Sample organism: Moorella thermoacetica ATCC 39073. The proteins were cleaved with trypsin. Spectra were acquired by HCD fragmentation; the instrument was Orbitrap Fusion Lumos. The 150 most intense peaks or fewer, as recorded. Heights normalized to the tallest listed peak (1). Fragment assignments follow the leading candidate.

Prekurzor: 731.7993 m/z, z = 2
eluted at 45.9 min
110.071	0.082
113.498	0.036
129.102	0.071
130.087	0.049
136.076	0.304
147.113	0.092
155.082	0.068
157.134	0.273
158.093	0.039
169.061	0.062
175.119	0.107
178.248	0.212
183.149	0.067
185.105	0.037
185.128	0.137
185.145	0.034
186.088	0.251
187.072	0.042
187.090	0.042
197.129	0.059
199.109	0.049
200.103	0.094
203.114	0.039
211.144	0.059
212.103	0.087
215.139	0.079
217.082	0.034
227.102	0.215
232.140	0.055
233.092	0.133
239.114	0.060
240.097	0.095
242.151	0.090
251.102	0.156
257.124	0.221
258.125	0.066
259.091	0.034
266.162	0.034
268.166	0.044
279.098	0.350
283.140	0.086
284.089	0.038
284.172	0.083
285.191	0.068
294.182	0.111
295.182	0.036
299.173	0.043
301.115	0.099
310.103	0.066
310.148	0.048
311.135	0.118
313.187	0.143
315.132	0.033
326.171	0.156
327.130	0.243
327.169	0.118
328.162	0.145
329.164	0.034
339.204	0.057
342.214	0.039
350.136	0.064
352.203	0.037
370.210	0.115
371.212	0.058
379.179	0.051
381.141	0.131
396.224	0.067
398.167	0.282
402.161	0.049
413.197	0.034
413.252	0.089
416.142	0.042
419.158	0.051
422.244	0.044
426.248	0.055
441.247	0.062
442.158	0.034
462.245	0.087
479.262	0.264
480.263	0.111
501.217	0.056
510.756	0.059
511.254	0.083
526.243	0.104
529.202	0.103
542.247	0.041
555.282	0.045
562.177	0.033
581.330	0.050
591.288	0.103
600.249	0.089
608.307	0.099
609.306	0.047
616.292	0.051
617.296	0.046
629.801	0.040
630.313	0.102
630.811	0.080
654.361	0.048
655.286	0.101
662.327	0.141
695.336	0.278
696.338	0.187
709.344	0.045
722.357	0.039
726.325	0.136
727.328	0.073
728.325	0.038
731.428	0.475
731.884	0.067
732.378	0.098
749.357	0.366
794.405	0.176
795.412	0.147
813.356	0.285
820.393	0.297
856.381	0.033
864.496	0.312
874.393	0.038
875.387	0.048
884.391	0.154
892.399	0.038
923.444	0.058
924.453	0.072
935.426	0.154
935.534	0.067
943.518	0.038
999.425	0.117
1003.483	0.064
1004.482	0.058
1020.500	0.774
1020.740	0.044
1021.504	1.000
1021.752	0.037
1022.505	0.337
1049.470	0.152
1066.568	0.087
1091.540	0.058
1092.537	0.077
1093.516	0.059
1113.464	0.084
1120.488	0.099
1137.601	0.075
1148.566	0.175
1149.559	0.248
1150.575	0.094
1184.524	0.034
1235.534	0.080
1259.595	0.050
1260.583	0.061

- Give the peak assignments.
  175.119: y1, 232.140: y2, 379.179: y3, 526.243: y4, 655.286: y5, 726.325: y6, 813.356: y7, 884.391: y8, 999.425: y9, 1113.464: y10, 279.098: b2, 350.136: b3, 158.093: y1-NH3, 462.245: y4-CH4SO, 591.288: y5-CH4SO, 662.327: y6-CH4SO, 749.357: y7-CH4SO, 820.393: y8-CH4SO, 935.426: y9-CH4SO, 1049.470: y10-CH4SO, 1235.534: y12-CH4SO, 562.177: b5-NH3, 251.102: a2, 136.076: imm(Y), 727.328: y6 isotope, 728.325: y6 2nd isotope

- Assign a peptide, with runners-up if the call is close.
  YDANDASAEFM(+15.99)GR
Confidence: 99%
Alternative assignments: none close
Probable second peptide in the scan: ALQGAPEVSEGQFK [z=2] - 147.113: y1, 185.128: b2, 294.182: y2, 313.187: b3, 370.210: b4, 441.247: b5, 479.262: y4, 608.307: y5, 695.336: y6, 794.405: y7, 923.444: y8, 1020.500: y9, 1091.540: y10, 1148.566: y11